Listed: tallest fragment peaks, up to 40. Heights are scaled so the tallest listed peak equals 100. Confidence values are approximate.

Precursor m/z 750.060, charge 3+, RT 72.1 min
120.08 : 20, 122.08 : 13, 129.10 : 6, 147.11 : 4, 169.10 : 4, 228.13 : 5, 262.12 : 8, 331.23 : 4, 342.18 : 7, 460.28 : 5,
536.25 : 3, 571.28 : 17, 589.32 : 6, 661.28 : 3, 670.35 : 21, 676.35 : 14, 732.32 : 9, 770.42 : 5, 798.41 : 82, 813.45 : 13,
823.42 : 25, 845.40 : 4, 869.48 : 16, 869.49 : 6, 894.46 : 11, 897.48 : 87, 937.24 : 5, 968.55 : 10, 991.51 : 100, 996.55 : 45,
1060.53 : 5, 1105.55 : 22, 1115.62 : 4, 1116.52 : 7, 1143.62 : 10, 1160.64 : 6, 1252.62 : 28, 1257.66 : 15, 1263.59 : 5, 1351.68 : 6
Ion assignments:
120.08,imm(F)
129.10,y1-H2O
147.11,y1
169.10,internal-PA
228.13,internal-VQ
262.12,internal-FN
331.23,y3
460.28,y4
571.28,b5
589.32,y5
661.28,internal-PAFSEE
670.35,b6
676.35,y6
770.42,a7
798.41,b7
823.42,y7
869.48,a8
894.46,y8
897.48,b8
968.55,a9
991.51,y9
996.55,b9
1105.55,y10
1115.62,a10
1143.62,b10
1252.62,y11
1257.66,b11
1351.68,y12
Likeliest peptide: DREGIVQVVFNPAFSEEALK
Confidence in the match: 99%
Alternative assignments: none
Mods: none
Share of listed intensity explained: 88%
Cleavages seen: 14 of 19
Protein: Aspartate--tRNA ligase (aspS, P67014)
Location: 42-61
Neutral mass: 2247.158 Da
Order taken from the database: D1-I5, A18-L19

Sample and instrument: Sample organism: Staphylococcus aureus. Sample conditions: extract: insoluble protein fraction, trypsin digest. The protease used was trypsin. Acquisition instrument: Q Exactive.